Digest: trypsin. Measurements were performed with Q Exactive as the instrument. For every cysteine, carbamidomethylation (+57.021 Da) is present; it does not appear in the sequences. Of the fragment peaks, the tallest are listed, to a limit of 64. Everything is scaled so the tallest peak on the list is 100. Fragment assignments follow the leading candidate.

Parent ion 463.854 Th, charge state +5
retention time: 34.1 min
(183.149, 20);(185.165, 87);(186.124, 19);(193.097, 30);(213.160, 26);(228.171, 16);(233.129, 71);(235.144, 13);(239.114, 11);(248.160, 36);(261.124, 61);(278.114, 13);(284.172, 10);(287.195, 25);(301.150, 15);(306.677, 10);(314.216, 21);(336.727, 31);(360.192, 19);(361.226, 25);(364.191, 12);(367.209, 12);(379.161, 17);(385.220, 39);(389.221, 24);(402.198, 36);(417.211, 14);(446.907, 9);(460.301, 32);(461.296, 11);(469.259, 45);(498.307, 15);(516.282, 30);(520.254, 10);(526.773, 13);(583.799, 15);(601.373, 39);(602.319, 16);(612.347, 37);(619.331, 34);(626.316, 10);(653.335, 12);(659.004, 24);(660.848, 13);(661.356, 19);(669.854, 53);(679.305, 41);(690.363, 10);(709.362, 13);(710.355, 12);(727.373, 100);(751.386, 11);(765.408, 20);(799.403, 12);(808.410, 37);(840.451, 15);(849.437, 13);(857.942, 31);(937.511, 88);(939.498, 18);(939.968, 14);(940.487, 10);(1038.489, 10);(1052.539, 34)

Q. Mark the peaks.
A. 185.165 = a_2 | 186.124 = internal GK | 213.160 = b_2 | 228.171 = internal VK | 233.129 = internal PY-CO | 239.114 = internal HT | 248.160 = y_2 | 261.124 = internal PY | 278.114 = internal GGY | 301.150 = internal GKD | 306.677 = y_5++ | 360.192 = internal PYV | 364.191 = y_6++ | 367.209 = y_3-H2O | 379.161 = internal GGYT | 385.220 = y_3 | 389.221 = internal KPY | 402.198 = internal TGKD | 417.211 = internal PYVG | 446.907 = y_12+++ | 469.259 = y_8++ | 498.307 = y_4 | 526.773 = y_9++ | 601.373 = b_5 | 612.347 = y_5 | 619.331 = y_11++ | 659.004 = y_18+++ | 660.848 = y_12-H2O++ | 661.356 = y_12-H2O++ isotope | 669.854 = y_12++ | 690.363 = internal PLDNLH | 709.362 = y_6-H2O | 710.355 = y_6-H2O isotope | 727.373 = y_6 | 751.386 = y_13++ | 799.403 = y_15-H2O++ | 808.410 = y_15++ | 840.451 = y_7 | 849.437 = y_16-NH3++ | 857.942 = y_16++ | 937.511 = y_8 | 1052.539 = y_9

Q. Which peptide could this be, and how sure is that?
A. LVKPYVGGYTGKDPLDNLHTK (99%)